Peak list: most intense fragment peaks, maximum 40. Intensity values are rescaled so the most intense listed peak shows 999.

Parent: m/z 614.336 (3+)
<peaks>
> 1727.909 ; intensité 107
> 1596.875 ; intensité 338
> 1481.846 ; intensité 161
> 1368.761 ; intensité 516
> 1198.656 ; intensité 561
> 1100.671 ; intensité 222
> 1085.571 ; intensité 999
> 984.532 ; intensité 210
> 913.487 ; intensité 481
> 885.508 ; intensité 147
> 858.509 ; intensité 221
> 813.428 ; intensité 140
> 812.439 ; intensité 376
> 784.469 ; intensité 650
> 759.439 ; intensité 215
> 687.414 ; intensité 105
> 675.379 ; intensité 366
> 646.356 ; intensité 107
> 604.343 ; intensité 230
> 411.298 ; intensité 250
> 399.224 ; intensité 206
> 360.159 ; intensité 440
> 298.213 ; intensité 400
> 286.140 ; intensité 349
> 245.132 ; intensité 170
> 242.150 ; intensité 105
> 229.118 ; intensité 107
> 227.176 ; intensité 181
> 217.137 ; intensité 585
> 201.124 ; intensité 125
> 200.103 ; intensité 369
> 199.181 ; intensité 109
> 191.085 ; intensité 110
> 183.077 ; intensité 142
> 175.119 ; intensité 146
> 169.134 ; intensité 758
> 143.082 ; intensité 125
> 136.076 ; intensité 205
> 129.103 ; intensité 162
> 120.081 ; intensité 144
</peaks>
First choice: LMDLGLITATHAALSSAR
Conf.: 99%
Mods: none
Molecular formula: C79H137N23O25S
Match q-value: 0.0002
Protein's organism: Trypanosoma brucei
Precursor neutral mass: 1839.986 Da
Residues whose order the peaks leave open: G5-L6, A13-A17
Peak labels:
int. AA 143.082
y_1 175.119
int. LI-CO 199.181
int. LS 201.124
a_2 217.137
int. LI 227.176
int. DL 229.118
b_2 245.132
int. DLG 286.140
b_3 360.159
int. DLGL 399.224
y_6 604.343
y_7 675.379
y_8 812.439
y_9 913.487
y_10 984.532
y_11 1085.571
y_12 1198.656
y_14 1368.761
y_15 1481.846
y_16 1596.875
y_17 1727.909

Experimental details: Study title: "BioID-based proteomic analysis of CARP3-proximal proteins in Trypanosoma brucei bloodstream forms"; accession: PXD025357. The analysed material came from Trypanosoma brucei. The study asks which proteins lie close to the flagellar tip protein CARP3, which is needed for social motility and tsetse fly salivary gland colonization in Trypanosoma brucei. Experimental condition: material: cells; time: bloodstream form. Digested with trypsin. The instrument in this experiment was Q Exactive. Processing: isotope clusters collapsed and converted to charge 1; other peaks left as measured.